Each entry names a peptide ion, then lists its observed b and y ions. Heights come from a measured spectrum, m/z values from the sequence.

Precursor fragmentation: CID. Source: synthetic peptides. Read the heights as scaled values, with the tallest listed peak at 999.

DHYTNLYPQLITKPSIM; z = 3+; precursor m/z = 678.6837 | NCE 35
- 253.093 12 b2
- 259.106 5 b4++
- 263.142 117 y2
- 288.165 1 y5++
- 316.127 9 b5++
- 350.174 10 y3
- 372.669 17 b6++
- 395.231 23 y7++
- 416.156 18 b3
- 447.227 372 y4
- 451.773 34 y8++
- 454.201 67 b7++
- 502.727 45 b8++
- 515.802 46 y9++
- 517.204 31 b4
- 564.328 999 y10++
- 566.757 120 b9++
- 575.322 280 y5
- 623.299 706 b10++
- 631.247 57 b5
- 645.860 100 y11++
- 702.402 479 y12++
- 730.364 364 b12++
- 744.331 171 b6
- 759.423 14 y13++
- 789.454 320 y7
- 794.412 294 b13++
- 809.947 32 y14++
- 842.938 36 b14++
- 886.454 296 b15++
- 891.479 22 y15++
- 902.538 161 y8
- 907.394 785 b7
- 942.996 885 b16++
- 960.008 14 y16++
- 1030.597 42 y9
- 1127.649 123 y10
- 1132.506 52 b9
- 1245.590 31 b10
- 1290.713 3 y11
- 1358.674 22 b11
- 1459.722 11 b12
- 1587.817 2 b13

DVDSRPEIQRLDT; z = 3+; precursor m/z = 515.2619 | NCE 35
- 215.103 79 b2
- 235.092 2 y2
- 287.135 1 b5++
- 316.672 1 y5++
- 330.130 10 b3
- 348.177 1 y3
- 373.214 1 y6++
- 400.183 2 b7++
- 417.162 3 b4
- 437.735 1 y7++
- 456.725 5 b8++
- 486.261 9 y8++
- 504.278 4 y4
- 520.754 1 b9++
- 564.312 9 y9++
- 573.263 5 b5
- 598.805 5 b10++
- 607.828 64 y10++
- 632.336 9 y5
- 655.347 5 b11++
- 665.341 999 y11++
- 712.860 20 b12++
- 714.876 1 y12++
- 745.420 2 y6
- 799.358 1 b7
- 874.463 1 y7
- 912.442 1 b8
- 971.516 2 y8

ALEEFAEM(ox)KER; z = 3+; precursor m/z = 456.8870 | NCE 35
- 175.119 4 y1
- 185.128 110 b2
- 290.150 8 y4++
- 304.162 3 y2
- 314.171 17 b3
- 354.671 18 y5++
- 390.189 40 y6++
- 432.257 6 y3
- 443.214 14 b4
- 463.724 36 y7++
- 528.245 127 y8++
- 533.250 2 b9++
- 579.292 3 y4
- 590.282 3 b5
- 592.766 999 y9++
- 649.308 59 y10++
- 661.319 6 b6
- 708.334 2 y5
- 779.372 1 y6
- 790.362 1 b7
- 926.440 1 y7
- 937.397 1 b8
- 1065.492 1 b9

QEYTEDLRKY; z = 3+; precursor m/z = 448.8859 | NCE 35
- 182.081 56 y1
- 233.642 3 y3++
- 258.108 10 b2
- 290.184 999 y4++
- 310.176 10 y2
- 347.698 257 y5++
- 412.219 106 y6++
- 421.172 18 b3
- 462.743 351 y7++
- 466.277 16 y3
- 518.241 12 b8++
- 522.219 4 b4
- 544.275 532 y8++
- 579.361 18 y4
- 582.288 244 b9++
- 608.796 22 y9++
- 651.262 8 b5
- 694.388 26 y5
- 766.289 26 b6
- 823.431 4 y6
- 879.373 1 b7
- 924.479 2 y7
- 1035.474 1 b8

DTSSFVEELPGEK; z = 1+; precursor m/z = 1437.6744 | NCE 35
- 430.230 642 y4
- 538.214 27 b5
- 543.314 413 y5
- 637.283 85 b6
- 672.356 284 y6
- 766.325 86 b7
- 801.399 319 y7
- 895.368 292 b8
- 900.467 145 y8
- 1008.452 338 b9
- 1047.536 116 y9
- 1105.505 23 b10
- 1134.568 131 y10
- 1162.526 32 b11
- 1221.600 159 y11
- 1291.569 165 b12
- 1322.647 999 y12

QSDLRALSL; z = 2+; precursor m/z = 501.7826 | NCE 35
- 216.098 49 b2
- 219.134 999 y2
- 280.182 2 y5++
- 331.125 27 b3
- 332.218 59 y3
- 336.177 24 b6++
- 392.719 109 b7++
- 394.237 18 y7++
- 403.255 64 y4
- 436.235 427 b8++
- 437.753 23 y8++
- 444.209 31 b4
- 559.356 199 y5
- 600.310 55 b5
- 671.347 41 b6
- 672.440 114 y6
- 784.431 477 b7
- 787.467 171 y7
- 871.463 80 b8
- 874.499 35 y8

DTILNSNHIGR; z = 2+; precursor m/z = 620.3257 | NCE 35
- 175.119 10 y1
- 217.082 57 b2
- 232.140 245 y2
- 330.166 247 b3
- 342.183 29 y6++
- 345.224 207 y3
- 399.204 112 y7++
- 443.250 130 b4
- 448.217 10 b8++
- 455.746 571 y8++
- 482.283 215 y4
- 512.288 525 y9++
- 533.270 6 b10++
- 557.293 42 b5
- 562.812 483 y10++
- 596.326 218 y5
- 644.325 54 b6
- 683.358 447 y6
- 758.368 12 b7
- 797.401 999 y7
- 895.427 180 b8
- 910.485 574 y8
- 1008.511 239 b9
- 1023.569 59 y9
- 1065.532 65 b10